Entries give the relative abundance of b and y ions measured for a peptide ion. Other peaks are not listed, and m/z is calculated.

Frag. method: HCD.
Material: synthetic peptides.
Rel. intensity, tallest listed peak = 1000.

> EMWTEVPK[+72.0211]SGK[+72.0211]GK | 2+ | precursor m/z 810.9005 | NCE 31
* 845.473  1000 y(7)+
* 1174.631  222 y(10)+
* 548.304  213 y(5)+
* 944.541  179 y(8)+
* 147.113  158 y(1)+
* 261.090  135 b(2)+
* 1073.584  116 y(9)+
* 548.217  102 b(4)+
* 447.170  66 b(3)+
* 461.272  65 y(4)+
* 423.240  57 y(7)++
* 537.295  18 y(9)++
* 776.328  17 b(6)+
* 677.260  15 b(5)+
* 1360.711  10 y(11)+
* 1073.497  10 b(8)+
* 204.134  10 y(2)+

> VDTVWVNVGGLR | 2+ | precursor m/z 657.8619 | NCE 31
* 900.505  1000 y(8)+
* 714.426  472 y(7)+
* 316.150  415 b(3)+
* 615.357  333 y(6)+
* 175.119  305 y(1)+
* 215.103  186 b(2)+
* 999.573  144 y(9)+
* 402.246  111 y(4)+
* 601.298  80 b(5)+
* 501.314  79 y(5)+
* 415.219  63 b(4)+
* 1100.621  60 y(10)+
* 345.224  51 y(3)+
* 288.203  39 y(2)+
* 1215.648  26 y(11)+
* 700.366  21 b(6)+
* 608.328  12 y(11)++
* 450.756  11 y(8)++
* 1140.605  8 b(11)+
* 550.814  2 y(10)++

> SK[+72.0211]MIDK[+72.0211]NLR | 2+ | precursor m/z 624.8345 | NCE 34
* 961.514  1000 y(7)+
* 288.155  497 b(2)+
* 830.473  488 y(6)+
* 717.389  360 y(5)+
* 602.362  228 y(4)+
* 419.196  149 b(3)+
* 175.119  110 y(1)+
* 402.246  48 y(3)+
* 288.203  35 y(2)+
* 359.198  20 y(5)++
* 581.318  15 y(8)++
* 1161.630  8 y(8)+
* 532.280  8 b(4)+
* 481.237  5 b(7)++